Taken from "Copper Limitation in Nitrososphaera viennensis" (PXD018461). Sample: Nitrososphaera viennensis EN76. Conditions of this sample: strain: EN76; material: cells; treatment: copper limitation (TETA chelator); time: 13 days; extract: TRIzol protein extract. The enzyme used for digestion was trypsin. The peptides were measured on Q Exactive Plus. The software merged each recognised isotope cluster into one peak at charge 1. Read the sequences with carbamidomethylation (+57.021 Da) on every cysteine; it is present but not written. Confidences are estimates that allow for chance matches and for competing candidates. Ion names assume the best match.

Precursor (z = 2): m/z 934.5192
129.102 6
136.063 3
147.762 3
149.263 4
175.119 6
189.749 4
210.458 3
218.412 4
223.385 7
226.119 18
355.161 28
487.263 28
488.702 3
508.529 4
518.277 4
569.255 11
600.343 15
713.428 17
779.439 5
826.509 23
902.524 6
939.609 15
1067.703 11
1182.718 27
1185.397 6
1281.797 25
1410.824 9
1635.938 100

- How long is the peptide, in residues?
  Length: 17 residues.

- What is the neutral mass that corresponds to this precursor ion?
  Result 1867.024 Da; calc: (m/z − 1.00728) × 2.

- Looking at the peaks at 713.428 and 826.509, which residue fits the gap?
  Observed 113.081, residue mass 113.084, matched to leucine or isoleucine (L/I).

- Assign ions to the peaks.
  175.119 → y1
487.263 → y5
600.343 → y6
713.428 → y7
826.509 → y8
939.609 → y9
1067.703 → y10
1182.718 → y11
1281.797 → y12
1410.824 → y13
1635.938 → y15
226.119 → internal PQ
355.161 → internal PQE
569.255 → internal PQEVD

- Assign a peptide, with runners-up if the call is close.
  1. MTPQEVDKIILIGGPTR (confidence 0.99)

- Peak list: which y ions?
  y1, y5, y6, y7, y8, y9, y10, y11, y12, y13 and y15.

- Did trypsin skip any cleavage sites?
  No cut occurred after K8, so the count is 1.

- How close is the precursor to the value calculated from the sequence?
  Theory gives m/z 934.5191; the error is then +0.1 ppm.